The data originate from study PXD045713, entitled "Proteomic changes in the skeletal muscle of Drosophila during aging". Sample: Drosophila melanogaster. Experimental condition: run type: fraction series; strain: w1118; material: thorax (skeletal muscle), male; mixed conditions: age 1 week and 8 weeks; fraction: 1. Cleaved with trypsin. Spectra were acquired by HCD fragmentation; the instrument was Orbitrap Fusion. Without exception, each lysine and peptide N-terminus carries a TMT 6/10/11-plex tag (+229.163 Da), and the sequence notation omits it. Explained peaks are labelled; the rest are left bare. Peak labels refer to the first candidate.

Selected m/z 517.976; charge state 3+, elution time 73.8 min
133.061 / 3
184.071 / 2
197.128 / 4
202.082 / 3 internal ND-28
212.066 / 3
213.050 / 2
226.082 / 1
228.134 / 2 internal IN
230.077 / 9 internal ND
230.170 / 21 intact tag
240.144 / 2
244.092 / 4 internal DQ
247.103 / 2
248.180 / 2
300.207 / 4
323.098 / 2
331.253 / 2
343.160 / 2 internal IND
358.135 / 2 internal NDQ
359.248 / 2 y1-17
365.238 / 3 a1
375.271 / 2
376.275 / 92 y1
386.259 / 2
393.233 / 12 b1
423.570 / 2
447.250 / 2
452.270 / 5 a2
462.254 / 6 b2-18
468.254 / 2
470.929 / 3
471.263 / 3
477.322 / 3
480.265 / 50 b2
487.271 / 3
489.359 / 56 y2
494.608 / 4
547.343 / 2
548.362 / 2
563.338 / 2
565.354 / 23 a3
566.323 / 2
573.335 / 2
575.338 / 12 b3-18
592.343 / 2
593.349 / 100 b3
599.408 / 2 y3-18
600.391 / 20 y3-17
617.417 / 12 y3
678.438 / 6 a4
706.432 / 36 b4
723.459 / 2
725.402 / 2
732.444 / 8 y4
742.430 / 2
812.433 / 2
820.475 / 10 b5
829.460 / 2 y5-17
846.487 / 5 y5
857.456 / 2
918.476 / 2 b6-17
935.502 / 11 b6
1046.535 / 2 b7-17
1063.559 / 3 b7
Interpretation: YSLINDQLK (prob. 99%)
Modified residues: only the fixed ones
Calculated mass: 1550.9074 Da
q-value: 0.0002
Stretches of unproven order: none